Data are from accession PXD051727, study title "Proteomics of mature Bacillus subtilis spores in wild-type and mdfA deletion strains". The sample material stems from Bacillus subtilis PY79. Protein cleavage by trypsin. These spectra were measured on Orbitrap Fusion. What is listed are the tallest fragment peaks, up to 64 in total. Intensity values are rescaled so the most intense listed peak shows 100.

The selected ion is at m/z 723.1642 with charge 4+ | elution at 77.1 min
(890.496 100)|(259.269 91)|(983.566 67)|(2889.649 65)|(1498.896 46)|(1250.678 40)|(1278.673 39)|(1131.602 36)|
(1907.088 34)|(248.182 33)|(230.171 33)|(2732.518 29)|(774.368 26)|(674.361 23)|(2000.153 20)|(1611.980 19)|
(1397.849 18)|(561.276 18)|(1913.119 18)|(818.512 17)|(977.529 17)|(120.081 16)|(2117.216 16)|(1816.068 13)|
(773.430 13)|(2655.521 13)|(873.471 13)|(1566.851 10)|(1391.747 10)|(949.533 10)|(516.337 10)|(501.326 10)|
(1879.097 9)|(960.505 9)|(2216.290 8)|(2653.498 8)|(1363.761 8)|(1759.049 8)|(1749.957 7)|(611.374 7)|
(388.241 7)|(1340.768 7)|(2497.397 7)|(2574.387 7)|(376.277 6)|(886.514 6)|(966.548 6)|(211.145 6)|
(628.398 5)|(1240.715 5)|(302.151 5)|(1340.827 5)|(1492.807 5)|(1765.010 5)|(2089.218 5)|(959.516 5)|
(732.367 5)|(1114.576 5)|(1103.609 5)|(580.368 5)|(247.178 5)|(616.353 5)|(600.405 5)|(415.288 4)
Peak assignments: 561.28 = y6; 674.36 = y7 +L; 773.43 = y8 +V; 886.51 = y9 +L; 983.57 = y10 +P; 1340.83 = y11 +K[TMT6plex]; 1397.85 = y12 +G; 1498.90 = y13 +T; 1611.98 = y14 +I; 1759.05 = y15 +F; 1816.07 = y16 +G; 1913.12 = y17 +P; 2000.15 = y18 +S; 628.40 = b3 +[TMT6plex]-LRE; 388.24 = b4++ +F; 890.50 = b5 +D; 977.53 = b6 +S; 1131.60 = b8 +PG; 1278.67 = b9 +F; 1391.75 = b10 +I; 1492.81 = b11 +T; 1907.09 = b13 +GK[TMT6plex]; 2117.22 = b15 +PL; 2216.29 = b16 +V; 966.55 = y10-NH3; 611.37 = b3-NH3; 873.47 = b5-NH3; 959.52 = b6-H2O; 960.51 = b6-NH3; 1114.58 = b8-NH3; 600.41 = a3; 949.53 = a6; 1103.61 = a8; 1250.68 = a9; 1363.76 = a10; 1879.10 = a13; 2089.22 = a15; 2889.65 = precursor; 211.15 = internal PL; 302.15 = internal PGF; 415.29 = internal GK[TMT6plex]; 516.34 = internal TGK[TMT6plex]; 120.08 = immonium F; 230.17 = whole tag
Sequences that fit:
- [TMT6plex]-LREFDSPGFITGK[TMT6plex]PLVLGGSQGR (confidence 0.99)
Calculated mass: 2888.6278 Da
Intensity explained: 73%
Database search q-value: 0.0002
Protein match: Catabolic NAD-specific glutamate dehydrogenase RocG (rocG, P39633)
Precursor neutral mass: 2888.628 Da
Stretches of unproven order: L1-E3, G18-R23